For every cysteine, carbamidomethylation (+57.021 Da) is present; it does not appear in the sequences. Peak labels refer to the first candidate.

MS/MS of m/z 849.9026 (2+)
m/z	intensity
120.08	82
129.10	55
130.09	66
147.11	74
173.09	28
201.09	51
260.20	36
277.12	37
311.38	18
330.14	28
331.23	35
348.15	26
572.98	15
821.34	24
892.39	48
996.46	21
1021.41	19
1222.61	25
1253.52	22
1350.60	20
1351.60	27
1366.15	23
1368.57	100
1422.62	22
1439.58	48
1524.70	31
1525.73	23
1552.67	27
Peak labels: 1368.57: b(11), 120.08: imm. F, 147.11: y(1), 130.09: y(1)-NH3, 129.10: y(1)-H2O, 201.09: b(2), 277.12: internal-FE, 260.20: y(2), 331.23: y(3), 1524.70: a(13), 330.14: b(3)-H2O, 173.09: a(2), 1552.67: b(13), 348.15: b(3), 1222.61: y(10), 1253.52: b(10), 996.46: b(8)
Ranking:
1. EAFEAYREQEDALK: high
Modifications: none
Calculated mass: 1697.7897 Da
Precursor mass error: +0.6 ppm
Intensity explained: 72%
Backbone bonds with an ion: 8 of 13
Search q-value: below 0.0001
Protein match: Alanine--tRNA ligase (alaS, Q04JW5)
Residues: 705-718
Taxon: Streptococcus pneumoniae

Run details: Species in the dataset: Streptococcus pneumoniae TIGR4 and Streptococcus pneumoniae D39. Experimental condition: strain: D39; genotype: wild type; material: cell lysate; extract: size-exclusion fractions 4-5, >10 kDa, SDS-PAGE band. Protease for the digest: trypsin. MS instrument: Q Exactive HF.